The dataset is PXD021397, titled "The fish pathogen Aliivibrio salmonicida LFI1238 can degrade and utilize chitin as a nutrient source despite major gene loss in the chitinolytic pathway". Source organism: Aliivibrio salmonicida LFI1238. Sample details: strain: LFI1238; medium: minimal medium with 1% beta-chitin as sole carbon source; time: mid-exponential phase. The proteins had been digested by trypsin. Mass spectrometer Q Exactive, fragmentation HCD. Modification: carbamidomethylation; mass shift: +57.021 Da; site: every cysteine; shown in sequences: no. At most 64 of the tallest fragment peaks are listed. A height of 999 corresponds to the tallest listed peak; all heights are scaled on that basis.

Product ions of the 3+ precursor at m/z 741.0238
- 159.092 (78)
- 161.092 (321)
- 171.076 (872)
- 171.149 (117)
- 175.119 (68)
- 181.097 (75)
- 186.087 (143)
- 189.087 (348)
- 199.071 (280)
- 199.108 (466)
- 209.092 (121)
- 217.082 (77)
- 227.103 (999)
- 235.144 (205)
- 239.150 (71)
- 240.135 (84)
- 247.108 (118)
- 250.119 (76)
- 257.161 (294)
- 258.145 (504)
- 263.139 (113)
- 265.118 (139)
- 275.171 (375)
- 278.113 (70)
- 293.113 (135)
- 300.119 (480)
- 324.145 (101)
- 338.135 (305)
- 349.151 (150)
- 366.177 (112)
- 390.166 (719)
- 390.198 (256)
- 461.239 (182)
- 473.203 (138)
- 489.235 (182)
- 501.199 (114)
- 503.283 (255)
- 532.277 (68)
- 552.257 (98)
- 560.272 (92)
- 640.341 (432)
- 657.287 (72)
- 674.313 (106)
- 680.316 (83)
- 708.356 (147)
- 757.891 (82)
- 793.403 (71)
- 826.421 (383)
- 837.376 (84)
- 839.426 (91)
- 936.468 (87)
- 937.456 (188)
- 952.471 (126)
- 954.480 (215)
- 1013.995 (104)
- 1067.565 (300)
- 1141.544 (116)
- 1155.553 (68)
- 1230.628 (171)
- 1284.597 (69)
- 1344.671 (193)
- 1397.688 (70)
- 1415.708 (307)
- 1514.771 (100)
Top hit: TSEPEYVANYLQWHLDQK
Est. probability: 99%
Mods: none
Precursor error: +0.4 ppm
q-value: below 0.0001
From protein: Glutamate--tRNA ligase (gltX, B6EJQ3)
Location: 316-333
Protein's organism: Aliivibrio salmonicida
Measured neutral mass: 2220.050 Da
Fragment annotation:
- 159.092 (78) (Imm-W)
- 161.092 (321) (a2)
- 171.076 (872) (b2-H2O)
- 171.149 (117) (?)
- 175.119 (68) (?)
- 181.097 (75) (?)
- 186.087 (143) (internal AN)
- 189.087 (348) (b2)
- 199.071 (280) (internal SE-H2O)
- 199.108 (466) (internal EP-CO)
- 209.092 (121) (internal EP-H2O)
- 217.082 (77) (internal SE)
- 227.103 (999) (internal EP)
- 235.144 (205) (internal YV-CO)
- 239.150 (71) (?)
- 240.135 (84) (?)
- 247.108 (118) (?)
- 250.119 (76) (internal NY-CO)
- 257.161 (294) (y2-H2O)
- 258.145 (504) (y2-NH3)
- 263.139 (113) (internal YV)
- 265.118 (139) (internal EY-CO)
- 275.171 (375) (y2)
- 278.113 (70) (internal NY)
- 293.113 (135) (internal EY)
- 300.119 (480) (b3-H2O)
- 324.145 (101) (internal WH)
- 338.135 (305) (?)
- 349.151 (150) (internal ANY)
- 366.177 (112) (internal HLD)
- 390.166 (719) (internal PEY)
- 390.198 (256) (y3)
- 461.239 (182) (?)
- 473.203 (138) (?)
- 489.235 (182) (internal PEYV)
- 501.199 (114) (?)
- 503.283 (255) (y4)
- 532.277 (68) (?)
- 552.257 (98) (internal WHLD)
- 560.272 (92) (internal PEYVA)
- 640.341 (432) (y5)
- 657.287 (72) (?)
- 674.313 (106) (internal PEYVAN)
- 680.316 (83) (?)
- 708.356 (147) (y11++)
- 757.891 (82) (y12++)
- 793.403 (71) (?)
- 826.421 (383) (y6)
- 837.376 (84) (?)
- 839.426 (91) (y13++)
- 936.468 (87) (y7-H2O)
- 937.456 (188) (y7-NH3)
- 952.471 (126) (y15++)
- 954.480 (215) (y7)
- 1013.995 (104) (?)
- 1067.565 (300) (y8)
- 1141.544 (116) (?)
- 1155.553 (68) (?)
- 1230.628 (171) (y9)
- 1284.597 (69) (?)
- 1344.671 (193) (y10)
- 1397.688 (70) (y11-H2O)
- 1415.708 (307) (y11)
- 1514.771 (100) (y12)